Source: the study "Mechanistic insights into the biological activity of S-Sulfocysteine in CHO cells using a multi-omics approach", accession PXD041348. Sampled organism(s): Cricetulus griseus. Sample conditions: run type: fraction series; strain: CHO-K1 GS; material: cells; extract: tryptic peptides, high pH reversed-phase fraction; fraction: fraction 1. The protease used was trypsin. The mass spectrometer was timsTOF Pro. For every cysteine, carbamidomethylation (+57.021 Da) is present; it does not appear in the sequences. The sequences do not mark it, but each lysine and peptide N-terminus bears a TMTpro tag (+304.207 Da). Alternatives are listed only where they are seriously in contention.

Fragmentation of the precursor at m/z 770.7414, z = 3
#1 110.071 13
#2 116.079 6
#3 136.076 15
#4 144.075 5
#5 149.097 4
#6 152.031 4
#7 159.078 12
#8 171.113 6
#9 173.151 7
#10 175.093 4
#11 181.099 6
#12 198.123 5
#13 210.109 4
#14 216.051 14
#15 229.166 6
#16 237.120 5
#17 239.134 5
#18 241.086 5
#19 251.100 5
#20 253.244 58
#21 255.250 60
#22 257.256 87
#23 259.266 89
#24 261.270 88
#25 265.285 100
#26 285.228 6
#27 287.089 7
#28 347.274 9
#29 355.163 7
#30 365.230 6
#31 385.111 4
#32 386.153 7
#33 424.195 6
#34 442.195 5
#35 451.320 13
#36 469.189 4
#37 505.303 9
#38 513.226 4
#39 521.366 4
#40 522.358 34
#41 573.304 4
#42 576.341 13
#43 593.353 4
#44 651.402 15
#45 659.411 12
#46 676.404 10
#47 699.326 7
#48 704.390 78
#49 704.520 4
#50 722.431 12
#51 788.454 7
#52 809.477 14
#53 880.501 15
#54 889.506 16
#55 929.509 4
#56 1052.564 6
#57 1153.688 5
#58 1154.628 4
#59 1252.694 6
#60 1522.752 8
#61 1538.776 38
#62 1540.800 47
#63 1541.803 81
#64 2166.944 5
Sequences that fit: {"AEAQPQESEGVASAEAK": 0.99}
PTMs: only the fixed ones; Calculated mass: 2309.1996 Da; Precursor mass error: +1.2 ppm; Matched intensity: 19%; Cleavages seen: 11 of 16; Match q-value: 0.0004; From protein: Cullin-7 isoform X1 (Cul7, A0A9J7J2Q4); Protein positions: 617-633; Order not shown by the fragments: A1-E2, P5-Q6, S8-V11
Peak identities: 451.320 y(1); 505.303 b(2); 522.358 y(2); 576.341 b(3); 651.402 y(3); 704.390 b(4); 722.431 y(4); 809.477 y(5); 880.501 y(6); 929.509 b(6); 1252.694 y(10)